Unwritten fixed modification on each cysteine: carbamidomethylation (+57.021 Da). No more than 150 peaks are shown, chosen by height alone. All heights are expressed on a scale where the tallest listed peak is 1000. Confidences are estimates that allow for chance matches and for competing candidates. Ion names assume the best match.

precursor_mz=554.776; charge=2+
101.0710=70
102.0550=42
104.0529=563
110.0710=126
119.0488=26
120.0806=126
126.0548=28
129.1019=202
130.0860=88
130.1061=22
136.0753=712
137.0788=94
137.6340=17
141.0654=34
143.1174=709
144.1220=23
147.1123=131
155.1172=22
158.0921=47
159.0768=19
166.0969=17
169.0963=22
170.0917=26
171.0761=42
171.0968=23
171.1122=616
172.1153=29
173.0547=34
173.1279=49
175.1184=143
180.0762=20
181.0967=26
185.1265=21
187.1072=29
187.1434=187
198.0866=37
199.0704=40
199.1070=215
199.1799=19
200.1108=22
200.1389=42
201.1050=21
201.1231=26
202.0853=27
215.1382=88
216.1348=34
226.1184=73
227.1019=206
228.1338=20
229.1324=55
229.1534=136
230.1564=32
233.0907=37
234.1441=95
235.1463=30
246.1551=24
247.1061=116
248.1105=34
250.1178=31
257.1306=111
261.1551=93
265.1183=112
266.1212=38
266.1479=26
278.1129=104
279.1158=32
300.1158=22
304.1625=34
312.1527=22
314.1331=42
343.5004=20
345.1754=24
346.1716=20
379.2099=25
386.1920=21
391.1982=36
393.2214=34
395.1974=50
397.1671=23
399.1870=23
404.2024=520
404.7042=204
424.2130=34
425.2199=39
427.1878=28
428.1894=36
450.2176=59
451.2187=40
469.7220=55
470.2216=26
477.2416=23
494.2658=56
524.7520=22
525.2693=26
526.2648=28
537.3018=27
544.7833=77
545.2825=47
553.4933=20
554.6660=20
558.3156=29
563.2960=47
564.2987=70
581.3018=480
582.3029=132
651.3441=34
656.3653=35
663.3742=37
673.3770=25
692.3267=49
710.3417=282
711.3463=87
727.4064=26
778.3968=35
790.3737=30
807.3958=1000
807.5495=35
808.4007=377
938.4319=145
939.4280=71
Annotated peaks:
175.1184,y1
246.1551,y2
393.2214,y3
494.2658,y4
581.3018,y5
710.3417,y6
807.3958,y7
404.2024,y7++
938.4319,y8
469.7220,y8++
171.1122,b2
158.0921,y1-NH3
477.2416,y4-NH3
563.2960,y5-H2O
692.3267,y6-H2O
790.3737,y7-NH3
395.1974,y7-H2O++
143.1174,a2
199.1070,internal-PE-CO
227.1019,internal-PE
314.1331,internal-PES
102.0550,E immonium
104.0529,M immonium
120.0806,F immonium
144.1220,a2 isotope
172.1153,b2 isotope
200.1108,internal-PE-CO isotope
404.7042,y7++ isotope
470.2216,y8++ isotope
582.3029,y5 isotope
711.3463,y6 isotope
808.4007,y7 isotope
939.4280,y8 isotope
Best hit: AVMPESTFAR, 0.99
Formula: C48H77N13O15S | Intensity explained: 58% | Backbone bonds with an ion: 8 of 9 | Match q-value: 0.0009 | Observed mass: 1107.537 Da

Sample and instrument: Digested with trypsin. These are HCD spectra acquired on Q Exactive.